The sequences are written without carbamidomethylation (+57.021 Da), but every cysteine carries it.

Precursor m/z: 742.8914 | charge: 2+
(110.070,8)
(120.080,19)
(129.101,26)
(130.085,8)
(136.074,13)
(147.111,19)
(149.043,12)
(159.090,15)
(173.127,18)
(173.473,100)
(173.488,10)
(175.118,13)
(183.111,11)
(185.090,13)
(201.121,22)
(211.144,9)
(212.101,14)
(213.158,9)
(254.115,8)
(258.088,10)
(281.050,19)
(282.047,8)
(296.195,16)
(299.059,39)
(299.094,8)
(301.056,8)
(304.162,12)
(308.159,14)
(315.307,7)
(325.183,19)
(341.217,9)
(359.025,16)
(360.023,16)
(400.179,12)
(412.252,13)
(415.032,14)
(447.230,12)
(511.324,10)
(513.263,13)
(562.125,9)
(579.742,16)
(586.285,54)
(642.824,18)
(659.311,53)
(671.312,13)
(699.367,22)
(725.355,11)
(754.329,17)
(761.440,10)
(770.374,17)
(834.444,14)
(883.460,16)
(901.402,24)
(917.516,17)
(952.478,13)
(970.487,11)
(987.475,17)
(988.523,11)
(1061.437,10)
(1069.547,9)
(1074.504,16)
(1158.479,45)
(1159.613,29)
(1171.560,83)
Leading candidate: ISIPSSQLPDWNK (prob. 99%)
Molecular formula: C67H105N17O21; Intensity explained: 35%; Cleavages seen: 7 of 12; Taxon: Labeo rohita
Matched peaks:
(110.070,8) = ?
(120.080,19) = ?
(129.101,26) = y_1-H2O
(130.085,8) = y_1-NH3
(136.074,13) = ?
(147.111,19) = y_1
(149.043,12) = ?
(159.090,15) = imm. W
(173.127,18) = a_2
(173.473,100) = ?
(173.488,10) = ?
(175.118,13) = ?
(183.111,11) = b_2-H2O
(185.090,13) = ?
(201.121,22) = b_2
(211.144,9) = ?
(212.101,14) = ?
(213.158,9) = ?
(254.115,8) = ?
(258.088,10) = ?
(281.050,19) = ?
(282.047,8) = ?
(296.195,16) = b_3-H2O
(299.059,39) = ?
(299.094,8) = ?
(301.056,8) = ?
(304.162,12) = ?
(308.159,14) = ?
(315.307,7) = ?
(325.183,19) = ?
(341.217,9) = ?
(359.025,16) = ?
(360.023,16) = ?
(400.179,12) = int(PSSQ)
(412.252,13) = ?
(415.032,14) = ?
(447.230,12) = y_3
(511.324,10) = ?
(513.263,13) = int(PSSQL)
(562.125,9) = ?
(579.742,16) = ?
(586.285,54) = y_10++
(642.824,18) = y_11++
(659.311,53) = y_5
(671.312,13) = ?
(699.367,22) = ?
(725.355,11) = ?
(754.329,17) = ?
(761.440,10) = ?
(770.374,17) = ?
(834.444,14) = ?
(883.460,16) = ?
(901.402,24) = ?
(917.516,17) = ?
(952.478,13) = ?
(970.487,11) = ?
(987.475,17) = y_8
(988.523,11) = ?
(1061.437,10) = ?
(1069.547,9) = ?
(1074.504,16) = y_9
(1158.479,45) = ?
(1159.613,29) = ?
(1171.560,83) = y_10
Probable co-eluting peptide: KPVADCVISVPCFYTDAER [z=3] - y_1 175.118, b_6 671.312, y_6 754.329, b_7 770.374, b_8 883.460, b_9 970.487, y_9 1158.479

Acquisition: Sample origin: Labeo rohita. Proteolytic enzyme: trypsin. The spectra come from Orbitrap Fusion, and fragmentation was by HCD.